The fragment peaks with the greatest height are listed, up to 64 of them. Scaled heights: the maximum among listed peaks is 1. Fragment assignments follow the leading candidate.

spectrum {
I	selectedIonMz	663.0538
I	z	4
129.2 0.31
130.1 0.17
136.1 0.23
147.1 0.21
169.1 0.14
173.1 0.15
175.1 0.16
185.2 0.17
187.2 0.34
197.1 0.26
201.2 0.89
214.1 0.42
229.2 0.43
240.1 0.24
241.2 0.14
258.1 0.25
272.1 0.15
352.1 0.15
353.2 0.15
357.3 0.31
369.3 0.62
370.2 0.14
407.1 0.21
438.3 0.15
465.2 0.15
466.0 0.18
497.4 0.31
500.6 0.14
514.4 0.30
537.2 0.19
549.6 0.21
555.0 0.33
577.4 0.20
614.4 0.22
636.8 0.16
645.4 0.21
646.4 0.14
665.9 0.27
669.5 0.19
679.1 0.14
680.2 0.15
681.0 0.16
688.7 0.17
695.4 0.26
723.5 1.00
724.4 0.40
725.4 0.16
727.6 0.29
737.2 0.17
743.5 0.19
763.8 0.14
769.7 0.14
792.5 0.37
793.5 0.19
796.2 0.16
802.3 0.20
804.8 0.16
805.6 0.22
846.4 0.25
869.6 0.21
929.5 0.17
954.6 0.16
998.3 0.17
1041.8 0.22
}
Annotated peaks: {"y(1) +R": 175.1, "y(2) +P": 272.1, "y(3) +P": 369.3, "y(3) 2+": 185.2, "y(4) +Q": 497.4, "y(6) +PE": 723.5, "y(8) 2+ +HS[Phospho]": 514.4, "y(10) 2+ +EA": 614.4, "b(2) +VE": 229.2, "b(3) +Q": 357.3, "y(7)-H3PO4": 792.5, "y(8)-H3PO4": 929.5, "y(12)-H3PO4 2+": 679.1, "y(15)-H3PO4 2+": 869.6, "y(17)-H3PO4 2+": 954.6, "y(19)-H3PO4 2+": 1041.8, "a(2)": 201.2, "y(3) isotope": 370.2, "y(6) isotope": 724.4, "y(7)-H3PO4 isotope": 793.5}
Match: VEQLSSGLEHDNLEAHS[Phospho]PEQPPR (confidence 99%)
Elemental formula: C108H170N33O43P; Calculated monoisotopic mass: 2648.1868 Da; Intensity explained: 43%; Taxon: Mus musculus; Precursor neutral mass: 2648.186 Da; Residues whose order the peaks leave open: V1-E2, L4-L13, E14-A15, H16-S17, P18-E19

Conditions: The analysed material came from Mus musculus. Spectrometer: Orbitrap Fusion Lumos. Expect fragment mass errors of up to 0.5 m/z.